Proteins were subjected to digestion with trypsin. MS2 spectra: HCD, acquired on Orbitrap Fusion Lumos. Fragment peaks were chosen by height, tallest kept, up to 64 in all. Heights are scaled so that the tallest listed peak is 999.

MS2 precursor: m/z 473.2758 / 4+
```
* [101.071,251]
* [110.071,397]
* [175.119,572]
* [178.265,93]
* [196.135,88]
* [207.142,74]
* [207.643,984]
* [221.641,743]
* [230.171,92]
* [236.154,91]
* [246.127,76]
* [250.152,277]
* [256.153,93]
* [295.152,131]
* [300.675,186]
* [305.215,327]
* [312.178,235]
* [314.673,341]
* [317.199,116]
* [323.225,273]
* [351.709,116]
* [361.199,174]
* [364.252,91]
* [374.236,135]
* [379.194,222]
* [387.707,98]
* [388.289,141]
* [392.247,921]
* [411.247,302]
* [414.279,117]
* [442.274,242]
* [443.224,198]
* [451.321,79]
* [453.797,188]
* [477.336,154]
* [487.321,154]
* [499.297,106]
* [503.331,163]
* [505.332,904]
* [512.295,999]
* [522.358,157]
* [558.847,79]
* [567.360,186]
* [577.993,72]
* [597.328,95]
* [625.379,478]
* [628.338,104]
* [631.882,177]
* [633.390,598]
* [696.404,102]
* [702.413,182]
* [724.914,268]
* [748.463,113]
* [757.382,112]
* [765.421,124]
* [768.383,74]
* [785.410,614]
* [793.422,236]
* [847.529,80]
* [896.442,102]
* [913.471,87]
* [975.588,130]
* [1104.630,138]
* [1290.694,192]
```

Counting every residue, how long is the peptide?
Residues: 10.

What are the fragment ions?
175.119	y1
361.199	y2
453.797	y4 2+
503.331	y5 2+
567.360	y6 2+
631.882	y7 2+
696.404	y8 2+
724.914	y9 2+
442.274	b1
221.641	b1 2+
499.297	b2
250.152	b2 2+
628.338	b3
314.673	b3 2+
757.382	b4
379.194	b4 2+
443.224	b5 2+
558.847	y6-NH3 2+
414.279	a1
101.071	imm Q
110.071	imm H
305.215	intact tag

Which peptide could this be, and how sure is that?
[TMTpro]-HGEEQVK[TMTpro]IWR, 0.99
Likely interfering peptide: [TMTpro]-SIQC[Carbamidomethyl]LTVHR (3+, m/z 473.27): y2 312.178, y3 411.247, b2 505.332, y4 512.295, y5 625.379, b3 633.390, y6 785.410, b4 793.422, y7 913.471